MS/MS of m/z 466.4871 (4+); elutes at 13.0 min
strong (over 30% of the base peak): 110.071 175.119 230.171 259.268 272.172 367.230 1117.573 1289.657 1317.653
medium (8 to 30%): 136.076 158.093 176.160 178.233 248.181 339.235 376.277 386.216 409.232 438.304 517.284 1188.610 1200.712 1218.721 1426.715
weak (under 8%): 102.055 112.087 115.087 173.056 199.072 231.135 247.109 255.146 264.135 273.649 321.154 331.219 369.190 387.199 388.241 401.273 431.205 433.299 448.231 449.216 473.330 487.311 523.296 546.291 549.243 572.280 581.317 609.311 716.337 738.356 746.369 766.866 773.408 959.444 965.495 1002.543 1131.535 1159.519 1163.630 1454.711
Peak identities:
- y1 +R, 175.12
- y2 +P, 272.17
- y3 +H, 409.23
- y4 +H, 546.29
- y4++, 273.65
- y6 +AE, 746.37
- y7++ +D, 431.21
- y12++, 738.36
- y13++ +G, 766.87
- b1 +[+229.1629]-T, 331.22
- b2 +G, 388.24
- b3 +E, 517.28
- b7, 1002.54
- b8 +D, 1117.57
- b9 +A, 1188.61
- b10 +E, 1317.65
- b11 +H, 1454.71
- y1-NH3, 158.09
- y2-NH3, 255.15
- a10, 1289.66
- a11, 1426.72
- imm(E), 102.06
- imm(H), 110.07
- imm(R-NH3), 112.09
- tag ion, 230.17
Proposed peptide: [+229.1629]-TGEISREDAEHHPR (secure, 99%)
Modified residues: a TMT 6/10/11-plex tag on the N-terminus
Formula: C74[13C]4H124N25[15N]O27
Theoretical neutral mass: 1861.9234 Da
Precursor error: -2.2 ppm
Explained intensity: 53%
Bond coverage: 10 of 13
Neutral mass: 1861.919 Da

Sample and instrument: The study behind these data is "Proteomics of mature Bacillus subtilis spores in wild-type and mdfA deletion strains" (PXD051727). organism=Bacillus subtilis PY79. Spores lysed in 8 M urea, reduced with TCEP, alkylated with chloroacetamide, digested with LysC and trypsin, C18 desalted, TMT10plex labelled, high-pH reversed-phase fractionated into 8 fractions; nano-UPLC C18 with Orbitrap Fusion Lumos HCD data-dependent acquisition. Recorded for this sample: strain: PY79; material: mature spores; extract: high pH reversed-phase peptide fraction; fraction: 1. Proteins were subjected to digestion with trypsin.